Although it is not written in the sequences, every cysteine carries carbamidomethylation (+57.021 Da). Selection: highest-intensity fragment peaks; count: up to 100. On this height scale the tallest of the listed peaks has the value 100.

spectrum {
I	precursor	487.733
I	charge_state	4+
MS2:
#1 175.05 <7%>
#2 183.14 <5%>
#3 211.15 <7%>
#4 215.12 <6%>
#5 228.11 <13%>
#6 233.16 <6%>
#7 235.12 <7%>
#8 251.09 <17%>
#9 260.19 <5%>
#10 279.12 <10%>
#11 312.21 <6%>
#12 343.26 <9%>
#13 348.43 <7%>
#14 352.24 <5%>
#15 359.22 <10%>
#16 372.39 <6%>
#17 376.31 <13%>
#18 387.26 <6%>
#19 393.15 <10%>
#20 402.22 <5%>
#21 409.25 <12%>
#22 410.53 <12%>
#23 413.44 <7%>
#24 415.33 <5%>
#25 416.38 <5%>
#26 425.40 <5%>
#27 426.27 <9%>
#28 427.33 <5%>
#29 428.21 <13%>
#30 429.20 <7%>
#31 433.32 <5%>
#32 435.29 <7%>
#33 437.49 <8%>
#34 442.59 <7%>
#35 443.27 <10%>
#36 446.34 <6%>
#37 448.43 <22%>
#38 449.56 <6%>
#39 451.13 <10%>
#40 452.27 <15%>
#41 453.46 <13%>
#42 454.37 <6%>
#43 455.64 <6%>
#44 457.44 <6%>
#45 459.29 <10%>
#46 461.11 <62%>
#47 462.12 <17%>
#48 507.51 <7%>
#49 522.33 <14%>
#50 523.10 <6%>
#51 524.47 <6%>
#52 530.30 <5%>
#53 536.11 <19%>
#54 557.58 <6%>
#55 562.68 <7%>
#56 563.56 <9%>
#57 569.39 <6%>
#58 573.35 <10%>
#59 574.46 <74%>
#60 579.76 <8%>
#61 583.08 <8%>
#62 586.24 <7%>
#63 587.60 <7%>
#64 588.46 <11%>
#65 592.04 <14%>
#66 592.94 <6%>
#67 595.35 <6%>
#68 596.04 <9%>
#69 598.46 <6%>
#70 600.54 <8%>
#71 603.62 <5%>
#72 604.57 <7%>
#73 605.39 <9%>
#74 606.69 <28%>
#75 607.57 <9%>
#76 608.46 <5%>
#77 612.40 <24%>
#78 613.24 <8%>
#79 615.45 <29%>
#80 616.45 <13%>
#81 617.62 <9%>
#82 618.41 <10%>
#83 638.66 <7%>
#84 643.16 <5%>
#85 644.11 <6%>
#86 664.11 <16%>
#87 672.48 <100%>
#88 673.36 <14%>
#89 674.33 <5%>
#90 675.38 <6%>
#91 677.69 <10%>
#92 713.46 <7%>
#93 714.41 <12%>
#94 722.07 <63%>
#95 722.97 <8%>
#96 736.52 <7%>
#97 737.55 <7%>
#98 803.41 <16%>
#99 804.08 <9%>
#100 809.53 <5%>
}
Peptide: LNDYVNADHGLYFNHR
Conf.: 0.99
Formula: C87H122N26O26 | Explained intensity: 30% | Backbone bonds with an ion: 10 of 15 | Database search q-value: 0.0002 | Protein match: Gem-associated protein 8 (Gemin8, Q8BHE1) | Position in protein: 164-179 | Precursor neutral mass: 1946.903 Da | Residues whose order the peaks leave open: L1-N2, D8-Y12
Marked peaks: {"y1": 175.05, "b2": 228.11, "y2": 312.21, "b3": 343.26, "y3": 426.27, "y4": 573.35, "y14^3": 574.46, "y9^2": 579.76, "b5": 605.39, "y10^2": 615.45, "y11^2": 672.48, "y12^2": 722.07, "y13^2": 803.41}

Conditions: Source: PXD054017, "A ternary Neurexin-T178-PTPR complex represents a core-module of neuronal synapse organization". The study covers Mus musculus and Rattus norvegicus. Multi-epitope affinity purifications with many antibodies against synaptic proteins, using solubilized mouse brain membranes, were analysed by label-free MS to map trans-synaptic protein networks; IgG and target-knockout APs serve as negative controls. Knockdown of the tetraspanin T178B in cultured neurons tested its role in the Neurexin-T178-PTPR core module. The peptides come from proteins digested with trypsin. Fragment masses are of low resolution, good to about 0.5 m/z.